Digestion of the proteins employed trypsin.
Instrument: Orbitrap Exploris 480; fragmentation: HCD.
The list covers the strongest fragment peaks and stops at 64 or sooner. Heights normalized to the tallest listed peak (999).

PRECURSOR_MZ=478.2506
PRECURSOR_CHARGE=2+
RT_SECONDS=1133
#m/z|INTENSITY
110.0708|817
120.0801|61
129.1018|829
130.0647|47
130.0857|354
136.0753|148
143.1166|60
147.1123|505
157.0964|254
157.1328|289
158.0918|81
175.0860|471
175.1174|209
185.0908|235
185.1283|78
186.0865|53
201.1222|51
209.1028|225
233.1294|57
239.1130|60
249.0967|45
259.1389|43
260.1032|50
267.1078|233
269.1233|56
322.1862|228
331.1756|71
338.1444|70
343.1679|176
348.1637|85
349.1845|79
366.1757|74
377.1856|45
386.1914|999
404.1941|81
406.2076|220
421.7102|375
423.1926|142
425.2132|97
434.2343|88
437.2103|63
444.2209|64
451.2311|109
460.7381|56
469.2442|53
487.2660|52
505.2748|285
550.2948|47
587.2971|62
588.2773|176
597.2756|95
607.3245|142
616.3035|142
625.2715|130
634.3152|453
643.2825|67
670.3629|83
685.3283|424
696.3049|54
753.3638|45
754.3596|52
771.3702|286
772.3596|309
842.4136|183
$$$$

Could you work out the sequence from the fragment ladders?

Since the precursor at m/z 478.2506 has charge 2+, its neutral mass is 954.487 Da.

Take water plus a proton (19.018) as the start and read the y series from the C-terminus:
y1 147.1123: +128.0945 = K
y? 349.1845: +202.0722 = tentatively A + M, or C + V, or D + S, order unknown
y? 406.2076: +57.0231 = G
y? 505.2748: +99.0672 = V
y? 634.3152: +129.0404 = E
y? 771.3702: +137.0550 = H
y? 842.4136: +71.0434 = A
Taking the last y ion from MH+ leaves 113.08 = L/I

b ions read from the N-terminal end; the starting point is a proton (1.007):
b2 185.1283: +184.1210 = tentatively A + L/I, order unknown
b3 322.1862: +137.0579 = H
b4 451.2311: +129.0449 = E
b5 550.2948: +99.0637 = V
b6 607.3245: +57.0297 = G
Interval from the last b ion to the full peptide (MH+ less H2O): 330.16 = a gap, not read here

The steps fix LAHEVG(202.0722 Da)K, where a mass stands for residues that they leave open. L = Leu or Ile.

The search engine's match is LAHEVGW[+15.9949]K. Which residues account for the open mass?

202.0722 = W[+15.9949] (calculated 202.074)
The whole peptide comes to 954.492 Da, against 954.487 measured.

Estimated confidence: 90%
Peak labels: 386.1914 -> y6 2+; 129.1018 -> y1-H2O; 110.0708 -> imm. H; 147.1123 -> y1; 634.3152 -> y5; 421.7102 -> y7 2+; 130.0857 -> y1-NH3; 157.1328 -> a2; 771.3702 -> y6; 505.2748 -> y4; 157.0964 -> VG internal; 267.1078 -> HE internal; 322.1862 -> b3; 209.1028 -> AH internal; 406.2076 -> y3; 842.4136 -> y7; 616.3035 -> y5-H2O; 607.3245 -> b6; 451.2311 -> b4; 348.1637 -> HEV-H2O internal; 349.1845 -> y2; 185.1283 -> b2; 366.1757 -> HEV internal; 331.1756 -> y2-H2O; 338.1444 -> AHE internal; 437.2103 -> AHEV internal; 239.1130 -> HE-CO internal; 469.2442 -> parent-H2O 2+; 754.3596 -> y6-NH3; 487.2660 -> y4-H2O; 260.1032 -> GW[+15.9949] internal; 550.2948 -> b5; 249.0967 -> HE-H2O internal; 377.1856 -> y6-H2O 2+; 753.3638 -> y6-H2O